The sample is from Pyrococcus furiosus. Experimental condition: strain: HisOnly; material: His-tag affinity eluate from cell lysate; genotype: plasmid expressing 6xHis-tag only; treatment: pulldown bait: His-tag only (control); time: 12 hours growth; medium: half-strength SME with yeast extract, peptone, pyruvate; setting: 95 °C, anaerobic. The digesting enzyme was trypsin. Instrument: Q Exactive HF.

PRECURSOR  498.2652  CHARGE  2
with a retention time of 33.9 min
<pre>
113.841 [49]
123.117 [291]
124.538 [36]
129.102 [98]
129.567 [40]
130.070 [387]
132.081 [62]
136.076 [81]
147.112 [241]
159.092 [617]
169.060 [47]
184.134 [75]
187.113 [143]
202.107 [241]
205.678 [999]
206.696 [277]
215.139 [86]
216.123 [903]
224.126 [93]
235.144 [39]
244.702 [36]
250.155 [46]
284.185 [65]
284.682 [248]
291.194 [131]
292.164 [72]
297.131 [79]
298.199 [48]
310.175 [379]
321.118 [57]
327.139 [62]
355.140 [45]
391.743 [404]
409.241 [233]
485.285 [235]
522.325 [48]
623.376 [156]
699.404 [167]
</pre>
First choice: EGWTIVYK
P(correct): 99%
PTMs: none | Precursor mass error: +3.5 ppm | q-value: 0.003 | Neutral mass: 994.516 Da | Order not shown by the fragments: E1-W3
Marked peaks: 147.112 [y1] | 310.175 [y2] | 409.241 [y3] | 522.325 [y4] | 623.376 [y5] | 129.102 [y1-H2O] | 292.164 [y2-H2O] | 169.060 [b2-H2O] | 355.140 [b3-H2O] | 136.076 [imm(Y)] | 159.092 [imm(W)]